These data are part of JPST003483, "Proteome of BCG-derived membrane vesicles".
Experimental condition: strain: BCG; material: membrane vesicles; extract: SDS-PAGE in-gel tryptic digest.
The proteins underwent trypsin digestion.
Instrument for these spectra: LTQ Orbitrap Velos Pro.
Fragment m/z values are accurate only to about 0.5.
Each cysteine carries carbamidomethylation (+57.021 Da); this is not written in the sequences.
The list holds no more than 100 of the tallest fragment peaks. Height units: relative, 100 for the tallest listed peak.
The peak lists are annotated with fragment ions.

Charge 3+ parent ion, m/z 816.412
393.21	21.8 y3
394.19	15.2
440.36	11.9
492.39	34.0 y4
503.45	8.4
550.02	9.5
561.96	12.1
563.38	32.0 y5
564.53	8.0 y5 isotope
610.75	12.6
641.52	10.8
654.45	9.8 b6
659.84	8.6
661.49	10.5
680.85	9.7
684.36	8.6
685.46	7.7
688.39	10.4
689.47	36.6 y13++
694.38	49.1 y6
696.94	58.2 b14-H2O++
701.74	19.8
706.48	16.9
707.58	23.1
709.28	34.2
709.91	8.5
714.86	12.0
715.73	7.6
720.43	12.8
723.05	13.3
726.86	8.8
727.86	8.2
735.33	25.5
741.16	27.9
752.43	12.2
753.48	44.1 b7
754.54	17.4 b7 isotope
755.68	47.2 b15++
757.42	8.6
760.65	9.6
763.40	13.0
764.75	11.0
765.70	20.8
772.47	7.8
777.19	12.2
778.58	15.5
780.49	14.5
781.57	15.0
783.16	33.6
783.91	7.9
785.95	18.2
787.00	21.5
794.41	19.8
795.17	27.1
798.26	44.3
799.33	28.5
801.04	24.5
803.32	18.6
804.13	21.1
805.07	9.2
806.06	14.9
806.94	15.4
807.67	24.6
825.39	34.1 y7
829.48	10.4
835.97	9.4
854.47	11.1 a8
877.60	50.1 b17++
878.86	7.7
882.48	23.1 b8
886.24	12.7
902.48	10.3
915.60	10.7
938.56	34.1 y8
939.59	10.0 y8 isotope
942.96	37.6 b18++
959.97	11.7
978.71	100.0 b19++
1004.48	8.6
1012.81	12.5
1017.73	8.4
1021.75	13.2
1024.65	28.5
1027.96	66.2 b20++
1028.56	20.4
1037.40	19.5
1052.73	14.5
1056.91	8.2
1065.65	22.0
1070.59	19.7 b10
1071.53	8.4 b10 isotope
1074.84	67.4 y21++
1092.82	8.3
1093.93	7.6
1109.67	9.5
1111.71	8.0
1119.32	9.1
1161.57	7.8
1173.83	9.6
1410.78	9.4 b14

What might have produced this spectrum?
WLPDAAVESTPATAVLMMAVMDK
ID confidence: confident

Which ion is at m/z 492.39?
m/z 492.39: y4, the last 4 residues (VMDK), charge 1+.

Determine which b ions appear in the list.
b6, b7, b8, b10, b14, b15, b17, b18, b19 and b20.

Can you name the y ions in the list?
y3, y4, y5, y6, y7, y8, y13 and y21.

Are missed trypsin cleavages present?
Missed cleavages: none.